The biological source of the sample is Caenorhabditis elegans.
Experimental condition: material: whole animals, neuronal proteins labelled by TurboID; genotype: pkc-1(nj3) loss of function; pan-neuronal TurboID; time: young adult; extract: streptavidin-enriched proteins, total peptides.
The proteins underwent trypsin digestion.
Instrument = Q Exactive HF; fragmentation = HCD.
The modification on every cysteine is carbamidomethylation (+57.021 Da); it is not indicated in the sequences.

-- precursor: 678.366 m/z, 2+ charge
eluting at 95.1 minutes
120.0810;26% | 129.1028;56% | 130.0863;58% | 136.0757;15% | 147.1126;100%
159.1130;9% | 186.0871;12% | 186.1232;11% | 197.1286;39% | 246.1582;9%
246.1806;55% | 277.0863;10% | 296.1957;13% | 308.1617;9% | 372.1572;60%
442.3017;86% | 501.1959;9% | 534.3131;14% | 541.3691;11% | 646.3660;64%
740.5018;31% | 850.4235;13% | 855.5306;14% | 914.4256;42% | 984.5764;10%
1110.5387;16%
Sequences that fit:
1. (-17.03)-QIM(+15.99)EDAKVPVVK [very high, 99%]
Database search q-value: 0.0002
From protein: Methylcrotonoyl-CoA carboxylase subunit alpha, mitochondrial (mccc-1, O45430)
Residues: 138-149
Protein's organism: Caenorhabditis elegans
Order not fixed by the main ion series: Q1-M3, A6-K7, P9-V10
Marked peaks: 129.1028 is y1-H2O, 130.0863 is y1-NH3, 147.1126 is y1, 197.1286 is a2, 246.1806 is y2, 277.0863 is internal M(+15.99)E, 296.1957 is internal VPV, 308.1617 is b3-CH4SO, 372.1572 is b3, 442.3017 is y4, 501.1959 is b4, 541.3691 is y5, 646.3660 is precursor-CH4SO 2+, 740.5018 is y7, 850.4235 is b8-CH4SO, 855.5306 is y8, 914.4256 is b8, 984.5764 is y9, 1110.5387 is b10